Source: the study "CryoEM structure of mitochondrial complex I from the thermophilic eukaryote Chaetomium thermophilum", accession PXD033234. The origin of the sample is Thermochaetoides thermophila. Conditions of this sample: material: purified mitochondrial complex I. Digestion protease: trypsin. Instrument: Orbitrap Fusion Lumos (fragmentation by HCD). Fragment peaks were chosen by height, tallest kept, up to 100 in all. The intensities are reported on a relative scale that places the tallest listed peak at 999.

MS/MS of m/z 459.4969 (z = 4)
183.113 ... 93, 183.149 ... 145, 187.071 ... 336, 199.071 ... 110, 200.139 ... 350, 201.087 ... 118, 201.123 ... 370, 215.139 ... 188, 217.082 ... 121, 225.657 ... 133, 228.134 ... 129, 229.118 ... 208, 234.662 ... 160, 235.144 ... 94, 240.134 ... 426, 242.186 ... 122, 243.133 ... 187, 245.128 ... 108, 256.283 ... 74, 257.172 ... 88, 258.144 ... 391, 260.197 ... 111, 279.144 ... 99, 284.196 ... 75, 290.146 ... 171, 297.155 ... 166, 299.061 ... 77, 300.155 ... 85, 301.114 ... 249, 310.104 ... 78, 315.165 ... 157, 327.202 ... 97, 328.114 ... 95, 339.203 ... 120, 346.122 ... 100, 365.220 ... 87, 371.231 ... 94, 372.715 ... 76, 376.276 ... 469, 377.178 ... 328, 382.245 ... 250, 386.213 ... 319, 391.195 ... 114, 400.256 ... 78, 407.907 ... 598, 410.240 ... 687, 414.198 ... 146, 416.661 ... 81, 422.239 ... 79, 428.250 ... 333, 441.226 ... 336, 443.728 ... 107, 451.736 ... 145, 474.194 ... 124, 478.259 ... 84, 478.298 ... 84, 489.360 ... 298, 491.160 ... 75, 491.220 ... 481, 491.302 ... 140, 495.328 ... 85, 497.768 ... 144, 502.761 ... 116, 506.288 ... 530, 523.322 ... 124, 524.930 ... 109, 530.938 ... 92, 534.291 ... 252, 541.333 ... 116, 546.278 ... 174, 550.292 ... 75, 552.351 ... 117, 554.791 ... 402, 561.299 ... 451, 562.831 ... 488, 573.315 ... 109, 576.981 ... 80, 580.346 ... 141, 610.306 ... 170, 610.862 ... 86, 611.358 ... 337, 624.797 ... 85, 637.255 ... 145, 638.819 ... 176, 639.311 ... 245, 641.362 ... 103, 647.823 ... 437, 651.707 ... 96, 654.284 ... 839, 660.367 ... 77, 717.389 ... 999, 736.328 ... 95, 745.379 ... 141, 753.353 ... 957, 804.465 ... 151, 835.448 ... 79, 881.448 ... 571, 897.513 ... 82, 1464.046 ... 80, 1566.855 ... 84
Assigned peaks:
y2+ +DR 290.15
y3+ +S 377.18
y4+ +N 491.22
y5+ +Y 654.28
y6+ +V 753.35
y7+ +K 881.45
y7++ 441.23
y8++ +I 497.77
y9++ +N 554.79
y11++ +GE 647.82
b2+ +EK 258.14
b3+ +G 315.17
b4+ +L 428.25
b5+ +L 541.33
y4-NH3+ 474.19
y5-NH3+ 637.26
y6-NH3+ 736.33
y9-NH3++ 546.28
y10-H2O++ 610.31
y11-H2O++ 638.82
y11-NH3++ 639.31
b2-H2O+ 240.13
b3-H2O+ 297.16
b4-H2O+ 410.24
b5-H2O+ 523.32
b6-H2O+ 580.35
a4+ 400.26
internal GLL 284.20
internal LGE 300.16
internal GEN 301.11
internal LGEN 414.20
Top candidate: EKGLLGENIKVYNSDR (high, 99%)
PTMs: none | Intensity explained: 43% | Source protein: NADH dehydrogenase [ubiquinone] 1 alpha subcomplex subunit 13 (CTHT_0049240, G0SB83) | Protein positions: 90-105 | Observed mass: 1833.958 Da | Order not shown by the fragments: E1-K2, G6-E7, D15-R16